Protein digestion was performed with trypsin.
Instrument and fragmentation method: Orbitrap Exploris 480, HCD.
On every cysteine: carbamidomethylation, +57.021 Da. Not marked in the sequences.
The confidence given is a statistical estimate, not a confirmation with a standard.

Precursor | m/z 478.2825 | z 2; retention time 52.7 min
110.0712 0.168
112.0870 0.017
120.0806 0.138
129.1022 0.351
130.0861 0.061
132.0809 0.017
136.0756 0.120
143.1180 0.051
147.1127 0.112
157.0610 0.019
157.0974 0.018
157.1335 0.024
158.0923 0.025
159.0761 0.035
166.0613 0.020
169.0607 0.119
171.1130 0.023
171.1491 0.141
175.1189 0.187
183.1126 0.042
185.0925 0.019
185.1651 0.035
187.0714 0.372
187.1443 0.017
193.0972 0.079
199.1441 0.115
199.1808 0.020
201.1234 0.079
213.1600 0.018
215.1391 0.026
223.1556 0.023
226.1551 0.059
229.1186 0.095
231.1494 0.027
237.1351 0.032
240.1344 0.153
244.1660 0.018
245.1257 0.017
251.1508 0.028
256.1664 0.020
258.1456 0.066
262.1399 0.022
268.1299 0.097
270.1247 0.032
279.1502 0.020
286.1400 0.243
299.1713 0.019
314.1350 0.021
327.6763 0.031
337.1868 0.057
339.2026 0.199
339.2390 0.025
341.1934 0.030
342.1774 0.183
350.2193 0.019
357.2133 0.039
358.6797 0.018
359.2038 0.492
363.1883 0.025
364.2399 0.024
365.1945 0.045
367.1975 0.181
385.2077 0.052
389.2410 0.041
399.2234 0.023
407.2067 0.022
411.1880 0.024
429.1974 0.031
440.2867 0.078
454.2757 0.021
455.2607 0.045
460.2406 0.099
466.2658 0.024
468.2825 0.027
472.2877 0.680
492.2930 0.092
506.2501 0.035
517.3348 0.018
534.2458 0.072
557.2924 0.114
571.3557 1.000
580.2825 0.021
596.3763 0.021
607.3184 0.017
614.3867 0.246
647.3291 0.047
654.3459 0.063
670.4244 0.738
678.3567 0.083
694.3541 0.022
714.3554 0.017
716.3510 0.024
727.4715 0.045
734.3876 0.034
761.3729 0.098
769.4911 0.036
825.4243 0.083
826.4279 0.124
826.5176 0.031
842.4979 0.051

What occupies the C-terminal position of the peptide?
Arginine (R).

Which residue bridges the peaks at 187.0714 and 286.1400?
Subtraction gives 99.0686, which matches the residue mass of valine (V) (99.0684).

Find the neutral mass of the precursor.
954.550 Da [(m/z − 1.00728) × 2].

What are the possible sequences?
EGVVVLPSR 99%

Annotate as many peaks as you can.
175.1189 = y1 | 359.2038 = y3 | 472.2877 = y4 | 571.3557 = y5 | 670.4244 = y6 | 769.4911 = y7 | 826.5176 = y8 | 187.0714 = b2 | 286.1400 = b3 | 385.2077 = b4 | 158.0923 = y1-NH3 | 245.1257 = y2-NH3 | 341.1934 = y3-H2O | 342.1774 = y3-NH3 | 454.2757 = y4-H2O | 455.2607 = y4-NH3 | 169.0607 = b2-H2O | 268.1299 = b3-H2O | 367.1975 = b4-H2O | 466.2658 = b5-H2O | 159.0761 = a2 | 258.1456 = a3 | 357.2133 = a4 | 129.1022 = internal-GV-CO | 157.0974 = internal-GV | 171.1491 = internal-VV-CO | 185.0925 = internal-PS | 185.1651 = internal-VL-CO | 199.1441 = internal-VV | 213.1600 = internal-VL | 256.1664 = internal-GVV | 112.0870 = Imm-R-NH3

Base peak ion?
The signal at m/z 571.3557 is annotated y5: the last 5 residues (VLPSR), charge 1+.